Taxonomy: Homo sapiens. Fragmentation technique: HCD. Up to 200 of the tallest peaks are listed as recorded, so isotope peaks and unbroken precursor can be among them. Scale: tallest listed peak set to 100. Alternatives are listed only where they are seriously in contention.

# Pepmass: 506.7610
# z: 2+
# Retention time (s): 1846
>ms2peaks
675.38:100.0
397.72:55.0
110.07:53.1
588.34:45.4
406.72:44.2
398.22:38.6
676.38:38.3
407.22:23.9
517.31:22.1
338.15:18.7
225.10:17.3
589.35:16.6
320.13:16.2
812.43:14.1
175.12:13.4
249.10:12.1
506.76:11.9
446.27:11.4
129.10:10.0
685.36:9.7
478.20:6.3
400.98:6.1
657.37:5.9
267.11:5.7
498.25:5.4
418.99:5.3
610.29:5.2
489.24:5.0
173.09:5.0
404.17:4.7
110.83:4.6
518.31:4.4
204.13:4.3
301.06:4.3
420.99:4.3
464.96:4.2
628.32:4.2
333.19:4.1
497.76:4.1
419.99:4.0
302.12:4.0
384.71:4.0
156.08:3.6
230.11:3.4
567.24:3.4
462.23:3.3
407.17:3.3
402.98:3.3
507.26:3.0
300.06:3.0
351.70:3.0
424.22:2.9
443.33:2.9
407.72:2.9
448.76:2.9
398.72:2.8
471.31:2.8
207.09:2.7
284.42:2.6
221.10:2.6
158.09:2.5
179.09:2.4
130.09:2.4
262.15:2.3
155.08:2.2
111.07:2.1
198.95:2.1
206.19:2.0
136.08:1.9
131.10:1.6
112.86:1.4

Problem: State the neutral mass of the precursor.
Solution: Using (m/z − 1.00728) × 2, the mass is 1011.507 Da.

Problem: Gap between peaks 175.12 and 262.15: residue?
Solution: A residue mass of 87.03, that of serine (S), matches the observed gap of 87.03.

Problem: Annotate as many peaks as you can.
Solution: y_1 +R 175.12 | y_2 +S 262.15 | y_3 +A 333.19 | y_4 +L 446.27 | y_5 +A 517.31 | y_6 +A 588.34 | y_7 +S 675.38 | y_8 +H 812.43 | y_8 2+ 406.72 | b_3 +AEH 338.15 | y_1-NH3 158.09 | y_7-H2O 657.37 | y_8-H2O 2+ 397.72 | y_9-H2O 2+ 462.23 | b_3-H2O 320.13 | b_5-H2O 478.20 | a_2 173.09 | precursor-H2O 2+ 497.76 | precursor 2+ 506.76 | internal-HS-H2O 207.09 | internal-HS 225.10 | internal-SAA 230.11 | internal-EH-H2O 249.10 | internal-EH 267.11 | imm(H) 110.07 | imm(H) M+1 111.07 | y_8-H2O 2+ M+1 398.22 | y_8-H2O 2+ M+2 398.72 | y_8 2+ M+1 407.22 | y_8 2+ M+2 407.72 | y_5 M+1 518.31 | y_6 M+1 589.35 | y_7 M+1 676.38

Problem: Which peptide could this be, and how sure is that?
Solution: AEHSAALASR
Confidence: firm
Could also be: n/a

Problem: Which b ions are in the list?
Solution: b3.

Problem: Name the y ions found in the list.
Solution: y1, y2, y3, y4, y5, y6, y7 and y8.

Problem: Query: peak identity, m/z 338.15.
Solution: That peak, m/z 338.15, is b_3: the first 3 residues (AEH), charge 1+.

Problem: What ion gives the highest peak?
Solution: Ion: y_7. m/z: 675.38. Corresponds to the last 7 residues (SAALASR), charge 1+.